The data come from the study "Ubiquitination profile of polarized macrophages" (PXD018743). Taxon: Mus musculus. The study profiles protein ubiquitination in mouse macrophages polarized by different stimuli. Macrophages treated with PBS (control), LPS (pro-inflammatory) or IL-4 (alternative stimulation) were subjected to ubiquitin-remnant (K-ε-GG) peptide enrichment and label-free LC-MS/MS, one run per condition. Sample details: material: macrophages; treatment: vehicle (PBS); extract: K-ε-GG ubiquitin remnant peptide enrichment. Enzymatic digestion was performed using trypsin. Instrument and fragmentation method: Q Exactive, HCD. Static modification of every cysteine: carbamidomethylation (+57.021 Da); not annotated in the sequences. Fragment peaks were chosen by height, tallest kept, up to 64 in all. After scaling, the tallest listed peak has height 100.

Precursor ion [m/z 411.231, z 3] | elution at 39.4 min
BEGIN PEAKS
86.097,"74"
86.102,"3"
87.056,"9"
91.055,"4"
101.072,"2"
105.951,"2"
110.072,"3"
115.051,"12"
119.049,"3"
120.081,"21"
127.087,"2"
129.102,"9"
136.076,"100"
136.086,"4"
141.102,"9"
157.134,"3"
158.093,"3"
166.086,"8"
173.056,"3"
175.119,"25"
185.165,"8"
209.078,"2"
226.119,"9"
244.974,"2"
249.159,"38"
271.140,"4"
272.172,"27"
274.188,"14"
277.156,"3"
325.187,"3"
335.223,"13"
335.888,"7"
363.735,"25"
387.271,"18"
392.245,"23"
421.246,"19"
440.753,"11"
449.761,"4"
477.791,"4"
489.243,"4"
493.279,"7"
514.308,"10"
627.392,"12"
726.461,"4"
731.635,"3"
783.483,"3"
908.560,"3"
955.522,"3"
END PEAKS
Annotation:
86.097 → Imm-L/I
136.076 → Imm-Y
158.093 → y(1)-17
173.056 → internal GD
175.119 → y(1)
249.159 → a(2)
274.188 → y(2)
277.156 → b(2)
363.735 → y(5)(2+)
387.271 → y(3)
392.245 → y(6)(2+)
440.753 → y(7)-18(2+)
449.761 → y(7)(2+)
726.461 → y(5)
783.483 → y(6)
Candidate: YLGDGPK[GG]LVR
Reliability: 0.99
Monoisotopic mass: 1230.6721 Da
Intensity explained: 60%
Bond coverage: 7 of 9
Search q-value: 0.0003
Species: Mus musculus
Precursor neutral mass: 1230.671 Da
Residues the ladder does not order: Y1-L2, P6-K7